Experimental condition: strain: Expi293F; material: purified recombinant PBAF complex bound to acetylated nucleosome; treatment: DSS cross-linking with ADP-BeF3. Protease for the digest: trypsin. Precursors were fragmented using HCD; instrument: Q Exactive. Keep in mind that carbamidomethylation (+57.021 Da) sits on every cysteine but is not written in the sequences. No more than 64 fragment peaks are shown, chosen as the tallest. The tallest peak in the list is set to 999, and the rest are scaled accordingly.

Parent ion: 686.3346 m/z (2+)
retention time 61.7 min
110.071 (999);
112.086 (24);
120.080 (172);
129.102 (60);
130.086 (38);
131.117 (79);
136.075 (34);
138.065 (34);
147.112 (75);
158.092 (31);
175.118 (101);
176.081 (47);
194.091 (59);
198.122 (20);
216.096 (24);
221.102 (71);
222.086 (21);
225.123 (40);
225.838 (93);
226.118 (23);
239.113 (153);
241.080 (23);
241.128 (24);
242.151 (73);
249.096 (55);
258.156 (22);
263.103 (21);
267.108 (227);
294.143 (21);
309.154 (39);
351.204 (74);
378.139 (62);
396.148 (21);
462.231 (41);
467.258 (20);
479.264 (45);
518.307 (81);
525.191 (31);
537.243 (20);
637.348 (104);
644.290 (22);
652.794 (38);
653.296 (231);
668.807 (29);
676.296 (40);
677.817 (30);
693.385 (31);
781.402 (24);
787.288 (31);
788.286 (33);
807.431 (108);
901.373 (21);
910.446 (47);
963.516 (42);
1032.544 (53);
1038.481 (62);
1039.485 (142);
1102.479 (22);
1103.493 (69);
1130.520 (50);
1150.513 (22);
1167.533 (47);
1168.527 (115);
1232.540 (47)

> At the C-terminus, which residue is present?
That is lysine (K).

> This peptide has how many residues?
A total of 12 residues.

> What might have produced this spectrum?
LQS[Phospho]GVNTLQGFK
ID confidence: near certain, 99%

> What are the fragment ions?
imm. F (120.080) | y1-18 (129.102) | y1-17 (130.086) | y1 (147.112) | b2-17 (225.123) | b2 (242.151) | y3 (351.204) | y4-17 (462.231) | b5-98 (467.258) | y4 (479.264) | precursor-98(2+) (637.348) | precursor-17(2+) (677.817) | y6 (693.385) | y7 (807.431) | y9 (963.516) | y10-98 (1032.544) | y10 (1130.520)

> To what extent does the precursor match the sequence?
Using the theoretical m/z of 686.3370, one obtains an error of -3.6 ppm.

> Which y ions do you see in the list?
y1, y3, y4, y6, y7, y9 and y10.

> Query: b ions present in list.
b2.

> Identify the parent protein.
Bromodomain-containing protein 7 (BRD7, Q9NPI1), residues 378 to 389.